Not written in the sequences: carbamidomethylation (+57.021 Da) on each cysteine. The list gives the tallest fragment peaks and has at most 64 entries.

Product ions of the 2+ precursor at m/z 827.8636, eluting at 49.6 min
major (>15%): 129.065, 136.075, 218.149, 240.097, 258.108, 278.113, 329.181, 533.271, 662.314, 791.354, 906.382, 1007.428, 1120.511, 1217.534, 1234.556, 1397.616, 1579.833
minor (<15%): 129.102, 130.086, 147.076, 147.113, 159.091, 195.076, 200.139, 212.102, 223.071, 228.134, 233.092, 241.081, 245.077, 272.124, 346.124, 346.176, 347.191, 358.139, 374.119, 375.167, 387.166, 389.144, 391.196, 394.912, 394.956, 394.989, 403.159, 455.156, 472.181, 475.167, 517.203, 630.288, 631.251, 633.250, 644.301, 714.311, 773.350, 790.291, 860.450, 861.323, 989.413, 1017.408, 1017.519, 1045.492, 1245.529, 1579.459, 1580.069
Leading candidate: EQYNLTDEEWEAK 0.99
PTMs: none
Calculated monoisotopic mass: 1653.7158 Da
Precursor mass error: -1.9 ppm
Matched intensity: 76%
Backbone bonds with an ion: 11 of 12
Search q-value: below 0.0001
Source protein: Putative merlin/moesin/ezrin/radixin (G4VND1)
Residues: 158-170
Neutral mass: 1653.713 Da
Marked peaks:
147.113  y1 +K
218.149  y2 +A
347.191  y3 +E
533.271  y4 +W
662.314  y5 +E
791.354  y6 +E
906.382  y7 +D
1007.428  y8 +T
1120.511  y9 +L
1234.556  y10 +N
1397.616  y11 +Y
258.108  b2 +EQ
129.102  y1-H2O
130.086  y1-NH3
200.139  y2-H2O
329.181  y3-H2O
644.301  y5-H2O
773.350  y6-H2O
989.413  y8-H2O
1217.534  y10-NH3
240.097  b2-H2O
241.081  b2-NH3
403.159  b3-H2O
517.203  b4-H2O
630.288  b5-H2O
228.134  int(NL)
245.077  int(DE)
278.113  int(YN)
346.124  int(TDE)
374.119  int(DEE)
387.166  int(WEA)
391.196  int(YNL)
475.167  int(TDEE)
136.075  imm(Y)
159.091  imm(W)

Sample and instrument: The sample is from Schistosoma mansoni. Sample conditions: material: esophageal fragment of adult worm; time: adult, 45 days after mouse infection. enzyme=trypsin. Note that the instrument was Q Exactive HF.